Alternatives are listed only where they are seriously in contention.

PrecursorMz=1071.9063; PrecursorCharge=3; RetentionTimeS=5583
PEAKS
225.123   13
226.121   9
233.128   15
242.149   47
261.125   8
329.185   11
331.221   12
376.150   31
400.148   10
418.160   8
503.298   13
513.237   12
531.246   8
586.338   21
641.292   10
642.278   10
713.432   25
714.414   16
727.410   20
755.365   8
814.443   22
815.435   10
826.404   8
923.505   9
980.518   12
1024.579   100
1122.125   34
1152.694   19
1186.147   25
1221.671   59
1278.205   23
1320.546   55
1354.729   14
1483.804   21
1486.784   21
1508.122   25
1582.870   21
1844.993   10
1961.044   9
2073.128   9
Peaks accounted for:
727.410,y_7
814.443,y_8
1024.579,y_10
1152.694,y_11
1483.804,y_14
1582.870,y_15
1844.993,y_17
980.518,y_18^2
2073.128,y_19
1122.125,y_21^2
1186.147,y_22^2
1221.671,y_23^2
1278.205,y_24^2
1486.784,y_28^2
242.149,b_2
329.185,b_3
225.123,b_2-NH3
513.237,b_5-NH3
641.292,b_6-H2O
642.278,b_6-NH3
755.365,b_7-NH3
826.404,b_8-NH3
418.160,SNSE internal
Candidates:
1. LQSNSEIAQGILDYVVETTKPISPANQGIK (99%)
Molecular formula: C141H233N37O48; Mass error: +1.3 ppm; Matched intensity: 64%; Cleavages seen: 15 of 29; Taxon: Mus musculus; Precursor neutral mass: 3212.697 Da; Order not fixed by the main ion series: L1-Q2, N4-E6, G10-I11, Y14-V15, E17-T19, P21-I22, P24-K30

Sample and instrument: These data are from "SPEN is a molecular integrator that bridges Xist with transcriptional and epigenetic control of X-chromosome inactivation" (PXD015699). The specimen is from Mus musculus. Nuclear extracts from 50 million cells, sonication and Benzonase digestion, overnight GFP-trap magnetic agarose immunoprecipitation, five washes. Sample conditions: material: nuclear extract; extract: GFP-trap immunoprecipitate. The sample was digested using trypsin. Tandem mass spectra were obtained on Q Exactive HF-X by means of HCD fragmentation.